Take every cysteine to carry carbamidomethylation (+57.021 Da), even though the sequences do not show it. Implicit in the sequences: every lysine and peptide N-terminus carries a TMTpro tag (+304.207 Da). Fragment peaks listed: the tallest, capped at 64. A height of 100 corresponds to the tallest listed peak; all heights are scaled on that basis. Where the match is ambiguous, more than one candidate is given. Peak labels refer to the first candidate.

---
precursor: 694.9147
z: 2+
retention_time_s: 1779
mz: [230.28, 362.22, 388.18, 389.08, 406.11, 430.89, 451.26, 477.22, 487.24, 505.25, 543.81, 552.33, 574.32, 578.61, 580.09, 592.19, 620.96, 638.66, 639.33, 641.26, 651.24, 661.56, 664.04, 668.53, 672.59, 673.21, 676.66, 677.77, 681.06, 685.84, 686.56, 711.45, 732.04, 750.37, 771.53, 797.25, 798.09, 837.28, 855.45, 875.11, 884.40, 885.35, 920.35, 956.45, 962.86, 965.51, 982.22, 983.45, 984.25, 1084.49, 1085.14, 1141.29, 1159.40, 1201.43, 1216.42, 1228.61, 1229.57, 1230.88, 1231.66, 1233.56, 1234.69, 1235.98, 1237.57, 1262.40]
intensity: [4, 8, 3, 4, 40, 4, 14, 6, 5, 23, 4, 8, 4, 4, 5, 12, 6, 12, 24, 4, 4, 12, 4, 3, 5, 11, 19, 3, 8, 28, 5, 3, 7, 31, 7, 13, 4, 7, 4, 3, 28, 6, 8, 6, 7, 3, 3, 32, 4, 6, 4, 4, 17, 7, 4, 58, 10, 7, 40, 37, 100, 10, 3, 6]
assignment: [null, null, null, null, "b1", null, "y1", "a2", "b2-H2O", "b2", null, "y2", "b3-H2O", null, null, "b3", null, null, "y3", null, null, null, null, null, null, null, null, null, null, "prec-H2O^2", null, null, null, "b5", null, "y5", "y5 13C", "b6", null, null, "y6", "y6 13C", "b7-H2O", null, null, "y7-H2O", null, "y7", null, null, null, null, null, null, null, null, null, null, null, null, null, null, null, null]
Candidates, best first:
1. TVSSASTK 0.99
Modifications: only the fixed ones
Calculated monoisotopic mass: 1387.8168 Da
Explained intensity: 38%
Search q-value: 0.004
Source protein: Immunoglobulin gamma-1 heavy chain (P0DOX5)
Residues: 116-123
Organism: Homo sapiens
Specificity: one end was not made by the enzyme
Residues the ladder does not order: S4-A5

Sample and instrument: The biological source of the sample is Homo sapiens. Digestion was done with trypsin. Instrument: Orbitrap Fusion Lumos (fragmentation by CID). Fragment tolerance: 0.5 m/z.